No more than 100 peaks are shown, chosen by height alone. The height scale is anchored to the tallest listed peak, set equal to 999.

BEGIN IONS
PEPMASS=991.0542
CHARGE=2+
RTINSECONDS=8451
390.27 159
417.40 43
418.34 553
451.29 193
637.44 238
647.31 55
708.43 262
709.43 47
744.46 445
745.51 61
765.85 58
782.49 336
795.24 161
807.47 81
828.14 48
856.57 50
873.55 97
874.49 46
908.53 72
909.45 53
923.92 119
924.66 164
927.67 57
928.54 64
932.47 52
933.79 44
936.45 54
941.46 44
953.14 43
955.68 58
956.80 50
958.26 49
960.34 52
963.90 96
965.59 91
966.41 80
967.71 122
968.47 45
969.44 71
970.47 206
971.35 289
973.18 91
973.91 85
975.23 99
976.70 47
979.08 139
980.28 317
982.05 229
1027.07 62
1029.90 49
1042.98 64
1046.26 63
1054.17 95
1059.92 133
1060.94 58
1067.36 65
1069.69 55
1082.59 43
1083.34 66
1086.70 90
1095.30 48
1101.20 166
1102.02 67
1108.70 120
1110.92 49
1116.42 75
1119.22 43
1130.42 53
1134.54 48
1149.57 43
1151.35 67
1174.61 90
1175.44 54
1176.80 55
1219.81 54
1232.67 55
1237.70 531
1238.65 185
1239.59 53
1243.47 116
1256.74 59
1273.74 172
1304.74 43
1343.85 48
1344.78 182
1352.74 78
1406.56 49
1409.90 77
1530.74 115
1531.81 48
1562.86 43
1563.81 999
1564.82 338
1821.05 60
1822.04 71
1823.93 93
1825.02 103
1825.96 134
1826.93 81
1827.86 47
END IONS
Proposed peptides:
1. (tmtpro)-LPGGN(deam)EIGMVAWK(tmtpro) (almost certain)
Modified residues: a TMTpro tag on the N-terminus, deamidation on N5 and a TMTpro tag on K13
Formula: C78[13C]14H147N17[15N]4O24S
Precursor error: -3.1 ppm
Bond coverage: 9 of 12
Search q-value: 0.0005
Precursor neutral mass: 1980.094 Da
Order not shown by the fragments: P2-G3, I7-M9
Matched peaks: [(390.27, "a1"), (418.34, "b1"), (451.29, "y1"), (637.44, "y2"), (708.43, "y3"), (709.43, "y3 iso1"), (744.46, "b5"), (745.51, "b5 iso1"), (782.49, "y12²⁺"), (807.47, "y4"), (856.57, "b6-NH3"), (873.55, "b6"), (874.49, "b6 iso1"), (982.05, "parent-H2O²⁺"), (1108.70, "y7"), (1174.61, "b9"), (1175.44, "b9 iso1"), (1219.81, "y8-H2O"), (1237.70, "y8"), (1238.65, "y8 iso1"), (1256.74, "b10-NH3"), (1273.74, "b10"), (1344.78, "b11"), (1352.74, "y9"), (1409.90, "y10"), (1530.74, "b12"), (1531.81, "b12 iso1"), (1563.81, "y12"), (1564.82, "y12 iso1")]

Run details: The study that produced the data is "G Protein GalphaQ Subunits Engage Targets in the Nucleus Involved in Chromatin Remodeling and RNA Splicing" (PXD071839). Source species: Homo sapiens. Enzyme used for proteolysis: trypsin. Spectra were acquired by CID fragmentation; the instrument was Orbitrap Fusion. Expect fragment mass errors of up to 0.5 m/z.